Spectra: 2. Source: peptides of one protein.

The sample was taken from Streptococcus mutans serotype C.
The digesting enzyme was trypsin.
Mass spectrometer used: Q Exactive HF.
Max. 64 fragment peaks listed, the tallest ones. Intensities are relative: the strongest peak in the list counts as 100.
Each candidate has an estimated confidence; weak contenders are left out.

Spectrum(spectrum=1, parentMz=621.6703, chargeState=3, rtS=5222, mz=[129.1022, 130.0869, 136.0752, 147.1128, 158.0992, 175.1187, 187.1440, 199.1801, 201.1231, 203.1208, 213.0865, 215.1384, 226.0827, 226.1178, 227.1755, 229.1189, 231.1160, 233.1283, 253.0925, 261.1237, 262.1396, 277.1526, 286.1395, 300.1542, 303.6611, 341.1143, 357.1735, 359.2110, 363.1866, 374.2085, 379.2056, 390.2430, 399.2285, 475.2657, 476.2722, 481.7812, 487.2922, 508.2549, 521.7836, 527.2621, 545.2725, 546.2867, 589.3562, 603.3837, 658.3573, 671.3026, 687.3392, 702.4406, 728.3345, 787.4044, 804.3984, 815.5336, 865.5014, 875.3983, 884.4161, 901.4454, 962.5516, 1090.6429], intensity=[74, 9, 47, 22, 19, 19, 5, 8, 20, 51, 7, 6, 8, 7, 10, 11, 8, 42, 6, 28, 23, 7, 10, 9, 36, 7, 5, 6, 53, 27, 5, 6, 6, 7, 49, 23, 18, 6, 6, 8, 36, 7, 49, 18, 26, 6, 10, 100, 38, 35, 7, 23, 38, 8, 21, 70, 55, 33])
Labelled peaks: y1-H2O 129.1022, y1-NH3 130.0869, imm Y 136.0752, y1 147.1128, IT-CO internal 187.1440, LL-CO internal 199.1801, DL-CO internal 201.1231, MV-CO internal 203.1208, IT internal 215.1384, LL internal 227.1755, DL internal 229.1189, MV internal 231.1160, PY-CO internal 233.1283, PY internal 261.1237, y2 262.1396, YL internal 277.1526, VAD internal 286.1395, ADL internal 300.1542, b3 359.2110, y3 363.1866, PYL internal 374.2085, y4 476.2722, y8^2 481.7812, PYLL internal 487.2922, b5-H2O 527.2621, b5 545.2725, y5 589.3562, b6 658.3573, y6 702.4406, b7 787.4044, y7 865.5014, b8-NH3 884.4161, b8 901.4454, y8 962.5516
Matches: {"KMVADLENPYLLITDK": "99%"}

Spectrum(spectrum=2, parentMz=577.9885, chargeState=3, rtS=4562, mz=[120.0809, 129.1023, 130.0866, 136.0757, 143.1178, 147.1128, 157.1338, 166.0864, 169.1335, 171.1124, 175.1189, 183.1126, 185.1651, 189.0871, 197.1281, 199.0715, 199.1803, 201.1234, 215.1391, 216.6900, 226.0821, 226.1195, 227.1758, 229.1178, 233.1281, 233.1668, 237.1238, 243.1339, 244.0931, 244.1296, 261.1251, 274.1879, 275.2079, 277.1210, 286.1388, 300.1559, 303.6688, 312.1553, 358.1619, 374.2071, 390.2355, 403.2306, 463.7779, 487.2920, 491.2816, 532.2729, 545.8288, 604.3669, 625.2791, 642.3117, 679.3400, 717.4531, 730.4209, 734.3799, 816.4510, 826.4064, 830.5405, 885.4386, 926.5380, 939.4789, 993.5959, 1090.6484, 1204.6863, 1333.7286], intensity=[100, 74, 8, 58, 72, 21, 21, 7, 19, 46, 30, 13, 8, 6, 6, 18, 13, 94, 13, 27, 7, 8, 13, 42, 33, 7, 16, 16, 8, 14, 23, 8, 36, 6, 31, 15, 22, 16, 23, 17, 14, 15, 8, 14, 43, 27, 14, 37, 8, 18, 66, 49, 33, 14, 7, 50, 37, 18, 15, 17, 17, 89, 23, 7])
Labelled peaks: y1-H2O 129.1023, y1-NH3 130.0866, imm Y 136.0757, a2 143.1178, y1 147.1128, b2 171.1124, y2 275.2079, b3 286.1388, ADL internal 300.1559, DLE internal 358.1619, PYL internal 374.2071, y3 390.2355, PYLL internal 487.2920, y4 491.2816, y9^2 545.8288, y5 604.3669, b6-NH3 625.2791, b6 642.3117, y6 717.4531, y7 830.5405, y8 993.5959, y9 1090.6484, y10 1204.6863, y11 1333.7286
Matches: {"VADLENPYLLITDKK": "99%"}

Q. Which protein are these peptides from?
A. Chaperonin GroEL (groEL, Q8CWW6).

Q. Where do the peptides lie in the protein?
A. KMVADLENPYLLITDK (208-223), VADLENPYLLITDKK (210-224).

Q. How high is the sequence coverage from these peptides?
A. 17 of 542 residues covered (3%).